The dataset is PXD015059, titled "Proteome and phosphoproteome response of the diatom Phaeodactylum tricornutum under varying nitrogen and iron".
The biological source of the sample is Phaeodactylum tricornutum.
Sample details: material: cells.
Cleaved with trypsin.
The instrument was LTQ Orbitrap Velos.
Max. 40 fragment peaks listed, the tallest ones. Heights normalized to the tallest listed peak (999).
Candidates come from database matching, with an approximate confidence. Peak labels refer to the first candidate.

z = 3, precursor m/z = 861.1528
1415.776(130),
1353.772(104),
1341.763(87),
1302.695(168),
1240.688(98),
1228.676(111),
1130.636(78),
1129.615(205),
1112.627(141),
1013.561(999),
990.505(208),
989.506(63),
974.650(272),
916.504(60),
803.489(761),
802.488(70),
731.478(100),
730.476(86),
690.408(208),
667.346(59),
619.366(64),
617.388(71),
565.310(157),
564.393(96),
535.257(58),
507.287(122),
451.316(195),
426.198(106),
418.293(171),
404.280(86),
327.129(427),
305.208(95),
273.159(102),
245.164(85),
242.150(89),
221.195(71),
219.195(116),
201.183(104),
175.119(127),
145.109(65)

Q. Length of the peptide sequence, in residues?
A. Its length is 21 residues.

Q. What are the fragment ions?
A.
  175.119 y1
  242.150 internal LQ
  327.129 internal PND
  404.280 b1
  426.198 internal PNDV
  507.287 y9++
  619.366 b3
  690.408 b4
  803.489 b5
  916.504 y8
  1013.561 y9
  1112.627 y10
  1129.615 b8
  1228.676 b9
  1240.688 y11
  1341.763 b10
  1353.772 y12

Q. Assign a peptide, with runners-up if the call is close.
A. [iTRAQ8plex]-VTNALPNDVLQVPTIVEEGIR
How sure: very high

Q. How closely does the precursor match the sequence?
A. With a calculated m/z of 861.1549, the error comes to -2.5 ppm.

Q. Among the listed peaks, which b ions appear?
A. b1, b3, b4, b5, b8, b9 and b10.